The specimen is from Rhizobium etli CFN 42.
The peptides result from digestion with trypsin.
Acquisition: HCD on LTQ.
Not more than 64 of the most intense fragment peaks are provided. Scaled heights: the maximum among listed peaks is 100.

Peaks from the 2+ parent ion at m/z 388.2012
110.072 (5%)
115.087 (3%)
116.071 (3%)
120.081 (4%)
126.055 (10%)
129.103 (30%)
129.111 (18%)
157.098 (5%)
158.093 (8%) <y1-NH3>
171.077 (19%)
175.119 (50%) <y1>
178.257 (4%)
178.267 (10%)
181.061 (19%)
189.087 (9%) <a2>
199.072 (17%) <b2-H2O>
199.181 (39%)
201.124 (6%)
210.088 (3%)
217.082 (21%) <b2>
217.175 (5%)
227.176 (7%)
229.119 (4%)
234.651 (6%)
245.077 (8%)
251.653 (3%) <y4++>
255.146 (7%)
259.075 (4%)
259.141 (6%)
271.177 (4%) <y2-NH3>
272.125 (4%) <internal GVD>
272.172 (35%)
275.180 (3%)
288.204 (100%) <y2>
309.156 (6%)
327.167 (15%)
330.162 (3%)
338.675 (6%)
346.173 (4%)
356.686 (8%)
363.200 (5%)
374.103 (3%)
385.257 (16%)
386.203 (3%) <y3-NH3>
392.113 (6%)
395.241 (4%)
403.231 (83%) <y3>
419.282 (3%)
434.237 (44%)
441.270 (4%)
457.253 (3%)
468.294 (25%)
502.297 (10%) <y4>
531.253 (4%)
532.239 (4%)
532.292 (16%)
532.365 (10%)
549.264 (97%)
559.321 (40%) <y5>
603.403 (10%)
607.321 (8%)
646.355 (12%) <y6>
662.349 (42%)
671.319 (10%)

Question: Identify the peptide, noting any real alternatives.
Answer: ESGVDLR (confidence 0.99)